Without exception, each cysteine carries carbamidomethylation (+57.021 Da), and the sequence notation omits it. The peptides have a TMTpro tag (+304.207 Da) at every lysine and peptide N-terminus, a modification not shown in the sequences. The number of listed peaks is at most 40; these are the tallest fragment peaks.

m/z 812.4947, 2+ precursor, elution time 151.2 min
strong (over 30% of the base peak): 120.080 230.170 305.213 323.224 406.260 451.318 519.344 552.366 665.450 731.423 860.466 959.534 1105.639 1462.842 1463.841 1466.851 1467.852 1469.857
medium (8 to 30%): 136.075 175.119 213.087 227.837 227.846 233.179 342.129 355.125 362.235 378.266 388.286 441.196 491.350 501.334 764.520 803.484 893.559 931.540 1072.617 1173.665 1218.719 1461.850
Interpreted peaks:
451.318,y_1
552.366,y_2
665.450,y_3
764.520,y_4
893.559,y_5
1105.639,y_7
1218.719,y_8
406.260,b_1
519.344,b_2
731.423,b_4
860.466,b_5
959.534,b_6
1072.617,b_7
1173.665,b_8
501.334,b_2-H2O
378.266,a_1
491.350,a_2
931.540,a_6
803.484,precursor-H2O²⁺
213.087,int PD
342.129,int PDE
441.196,int PDEV
305.213,cleaved tag
ID: TLPDEVLTK - very high, 99%
Molecular formula: C61[13C]14H128N12[15N]4O22; Monoisotopic mass: 1622.9740 Da; Explained intensity: 62%; Cleavages seen: 7 of 8; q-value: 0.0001; From protein: Apoptosis inhibitor 5 (API5, Q9BZZ5); Species: Homo sapiens; Measured neutral mass: 1622.975 Da; Order not shown by the fragments: P3-D4

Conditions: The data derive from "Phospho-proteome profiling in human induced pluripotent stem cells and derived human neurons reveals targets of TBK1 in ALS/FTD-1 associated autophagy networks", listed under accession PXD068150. Sample source (organism): Homo sapiens. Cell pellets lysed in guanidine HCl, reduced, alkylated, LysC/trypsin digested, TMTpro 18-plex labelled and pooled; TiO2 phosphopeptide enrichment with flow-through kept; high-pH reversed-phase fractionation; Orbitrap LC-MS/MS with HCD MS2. Experimental condition: method: TMTpro 18-plex, Orbitrap HCD MS2. The protease here was trypsin. Fragmentation: HCD.